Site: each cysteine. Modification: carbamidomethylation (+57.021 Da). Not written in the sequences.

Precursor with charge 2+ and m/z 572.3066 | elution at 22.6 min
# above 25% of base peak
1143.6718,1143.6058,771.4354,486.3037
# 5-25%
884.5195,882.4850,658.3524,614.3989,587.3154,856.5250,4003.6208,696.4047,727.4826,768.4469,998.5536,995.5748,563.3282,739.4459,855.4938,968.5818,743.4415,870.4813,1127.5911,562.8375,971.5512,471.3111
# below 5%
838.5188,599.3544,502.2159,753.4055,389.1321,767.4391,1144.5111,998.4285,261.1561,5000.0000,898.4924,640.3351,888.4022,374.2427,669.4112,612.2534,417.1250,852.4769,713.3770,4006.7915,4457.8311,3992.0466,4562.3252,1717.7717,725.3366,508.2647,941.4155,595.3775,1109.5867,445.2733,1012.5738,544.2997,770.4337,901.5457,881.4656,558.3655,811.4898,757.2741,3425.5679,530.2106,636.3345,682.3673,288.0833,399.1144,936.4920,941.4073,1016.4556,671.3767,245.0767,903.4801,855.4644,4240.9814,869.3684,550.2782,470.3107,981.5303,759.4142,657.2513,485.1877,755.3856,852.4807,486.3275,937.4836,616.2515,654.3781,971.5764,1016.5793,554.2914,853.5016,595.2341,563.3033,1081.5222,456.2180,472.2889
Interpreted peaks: y4 = 486.30; y5 +K = 614.40; y6 +L = 727.48; y7 +E = 856.53; y8 +D = 971.55; b3 +GDD = 288.08; b4 +E = 417.13; b5 +L = 530.21; y7-H2O = 838.52; b4-H2O = 399.11; a4 = 389.13; a5 = 502.22; p-H2O++ = 563.30; p = 1143.61
Candidate: GDDELKPLTR
ID confidence: very high
Close rivals: none in contention
PTMs: none
Elemental formula: C48H82N14O18
Theoretical neutral mass: 1142.5932 Da
Share of listed intensity explained: 25%
Bond coverage: 5 of 9
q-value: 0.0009
Observed mass: 1142.599 Da
Order taken from the database: G1-D2, P7-R10
Apparently also in the isolation window: RLISPEANIK (2+), giving y3 = 374.24; b4 = 470.31; y6 = 671.38; b6 = 696.40; b7 = 767.44

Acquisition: Organism of origin: Adineta vaga. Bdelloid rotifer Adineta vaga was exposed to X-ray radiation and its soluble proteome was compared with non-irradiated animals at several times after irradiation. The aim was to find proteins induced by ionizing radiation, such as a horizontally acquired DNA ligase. Conditions of this sample: material: whole animal soluble protein extract. Digestion of the proteins employed trypsin. Instrument: timsTOF Pro.